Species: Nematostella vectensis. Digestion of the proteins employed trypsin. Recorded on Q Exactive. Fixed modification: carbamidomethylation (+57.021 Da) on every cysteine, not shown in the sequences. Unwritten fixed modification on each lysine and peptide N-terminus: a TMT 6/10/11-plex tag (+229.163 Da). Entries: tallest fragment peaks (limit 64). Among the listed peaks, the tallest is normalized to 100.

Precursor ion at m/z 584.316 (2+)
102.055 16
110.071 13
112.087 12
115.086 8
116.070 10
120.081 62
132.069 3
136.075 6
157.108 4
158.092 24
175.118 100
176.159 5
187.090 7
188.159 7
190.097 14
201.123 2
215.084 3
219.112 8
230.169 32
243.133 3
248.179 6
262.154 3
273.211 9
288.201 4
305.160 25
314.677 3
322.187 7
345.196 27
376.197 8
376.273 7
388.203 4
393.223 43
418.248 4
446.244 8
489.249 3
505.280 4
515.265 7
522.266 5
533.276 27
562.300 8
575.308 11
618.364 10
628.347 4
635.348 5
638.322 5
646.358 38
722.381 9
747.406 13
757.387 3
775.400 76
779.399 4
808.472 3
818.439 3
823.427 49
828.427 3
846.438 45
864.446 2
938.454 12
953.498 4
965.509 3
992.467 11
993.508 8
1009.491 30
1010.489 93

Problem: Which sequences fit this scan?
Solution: DTSLEAFR - 99%

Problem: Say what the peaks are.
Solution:
immonium E	102.055
immonium R-NH3	112.087
immonium F	120.081
y1-H2O	157.108
y1-NH3	158.092
y1	175.118
int(SL)	201.123
int(AF)	219.112
tag ion	230.169
int(LE)	243.133
y2-NH3	305.160
y2	322.187
b1	345.196
y3-NH3	376.197
y3	393.223
a2	418.248
b2	446.244
a3	505.280
b3-H2O	515.265
y4	522.266
b3	533.276
p-H2O++	575.308
a4	618.364
b4-H2O	628.347
y5	635.348
b4	646.358
y6	722.381
a5	747.406
b5-H2O	757.387
b5	775.400
a6	818.439
y7	823.427
b6-H2O	828.427
b6	846.438
a7	965.509
b7	993.508

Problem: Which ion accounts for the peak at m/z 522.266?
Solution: m/z: 522.266 | Ion: y4 | Description: the last 4 residues (EAFR), charge 1+

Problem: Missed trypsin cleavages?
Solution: Zero.